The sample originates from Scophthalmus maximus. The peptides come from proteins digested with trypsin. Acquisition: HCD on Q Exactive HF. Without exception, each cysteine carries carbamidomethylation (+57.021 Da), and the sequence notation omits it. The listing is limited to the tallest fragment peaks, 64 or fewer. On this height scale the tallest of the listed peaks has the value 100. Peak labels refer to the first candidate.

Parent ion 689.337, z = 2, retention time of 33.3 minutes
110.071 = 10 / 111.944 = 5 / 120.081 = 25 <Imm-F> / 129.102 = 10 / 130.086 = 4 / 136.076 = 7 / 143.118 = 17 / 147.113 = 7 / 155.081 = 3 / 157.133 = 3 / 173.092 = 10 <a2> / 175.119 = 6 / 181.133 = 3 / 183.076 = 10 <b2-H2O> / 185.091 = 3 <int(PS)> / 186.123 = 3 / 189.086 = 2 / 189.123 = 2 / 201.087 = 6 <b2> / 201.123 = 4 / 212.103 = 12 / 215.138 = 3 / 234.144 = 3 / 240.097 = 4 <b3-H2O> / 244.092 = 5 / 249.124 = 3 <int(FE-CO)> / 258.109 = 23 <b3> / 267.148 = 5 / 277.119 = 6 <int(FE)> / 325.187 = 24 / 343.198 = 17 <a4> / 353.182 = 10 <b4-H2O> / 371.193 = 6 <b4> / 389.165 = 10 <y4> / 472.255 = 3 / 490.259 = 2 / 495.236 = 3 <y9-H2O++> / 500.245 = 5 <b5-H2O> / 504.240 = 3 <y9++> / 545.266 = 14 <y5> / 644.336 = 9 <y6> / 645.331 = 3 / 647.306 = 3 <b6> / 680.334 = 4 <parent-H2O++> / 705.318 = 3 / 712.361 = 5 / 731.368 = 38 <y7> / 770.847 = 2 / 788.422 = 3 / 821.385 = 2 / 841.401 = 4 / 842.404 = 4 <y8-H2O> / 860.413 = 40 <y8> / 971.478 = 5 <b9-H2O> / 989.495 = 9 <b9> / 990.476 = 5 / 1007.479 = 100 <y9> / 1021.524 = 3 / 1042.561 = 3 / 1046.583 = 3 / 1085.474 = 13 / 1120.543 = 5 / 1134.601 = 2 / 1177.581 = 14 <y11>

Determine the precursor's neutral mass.
Computed: 1376.659 Da. Method: (m/z − 1.00728) × 2.

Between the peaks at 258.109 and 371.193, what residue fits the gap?
The peaks are 113.084 apart, matching leucine or isoleucine (L/I) with residue mass 113.084.

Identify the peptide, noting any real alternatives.
EAGIFESVRPSGE (very high, 99%)

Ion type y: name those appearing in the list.
y4, y5, y6, y7, y8, y9 and y11.

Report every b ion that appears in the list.
b2, b3, b4, b6 and b9.